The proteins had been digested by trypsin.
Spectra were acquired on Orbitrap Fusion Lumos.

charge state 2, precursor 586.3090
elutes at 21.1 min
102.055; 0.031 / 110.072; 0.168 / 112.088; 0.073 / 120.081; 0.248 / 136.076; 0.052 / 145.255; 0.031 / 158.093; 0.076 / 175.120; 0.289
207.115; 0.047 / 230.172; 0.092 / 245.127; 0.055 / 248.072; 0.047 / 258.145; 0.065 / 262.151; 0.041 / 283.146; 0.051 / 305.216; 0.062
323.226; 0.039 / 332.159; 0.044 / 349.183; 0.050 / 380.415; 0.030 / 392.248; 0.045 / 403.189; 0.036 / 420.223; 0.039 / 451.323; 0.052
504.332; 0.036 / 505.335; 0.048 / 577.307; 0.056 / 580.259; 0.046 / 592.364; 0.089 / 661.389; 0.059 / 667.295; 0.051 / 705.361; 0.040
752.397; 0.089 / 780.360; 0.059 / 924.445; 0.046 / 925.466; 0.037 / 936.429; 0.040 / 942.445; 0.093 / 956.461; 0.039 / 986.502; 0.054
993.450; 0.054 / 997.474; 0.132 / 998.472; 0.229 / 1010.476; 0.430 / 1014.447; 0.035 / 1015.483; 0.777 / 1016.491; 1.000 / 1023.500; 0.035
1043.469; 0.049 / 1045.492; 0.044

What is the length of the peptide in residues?
Length: 8 residues.

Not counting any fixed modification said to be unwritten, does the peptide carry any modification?
Yes. What should be reported: a TMTpro tag on the N-terminus and carbamidomethylation on C4.

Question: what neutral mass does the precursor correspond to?
1170.603 Da; that is (m/z − 1.00728) times 2.

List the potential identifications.
[TMTpro]-SLSC[Carbamidomethyl]ASSR (99%)

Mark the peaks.
175.120 is y1 +R, 262.151 is y2 +S, 349.183 is y3 +S, 420.223 is y4 +A, 580.259 is y5 +C[Carbamidomethyl], 667.295 is y6 +S, 780.360 is y7 +L, 392.248 is b1 +[TMTpro]-S, 505.335 is b2 +L, 592.364 is b3 +S, 752.397 is b4 +C[Carbamidomethyl], 158.093 is y1-NH3, 245.127 is y2-NH3, 332.159 is y3-NH3, 403.189 is y4-NH3, 577.307 is precursor-H2O++, 112.088 is Imm-R-NH3, 305.216 is cleaved tag

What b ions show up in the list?
b1, b2, b3 and b4.

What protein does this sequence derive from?
Dystrobrevin alpha (Dtna, Q9D2N4), residues 306 to 313.

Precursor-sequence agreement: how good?
The m/z calculates to 586.3067, so the error is +4.0 ppm.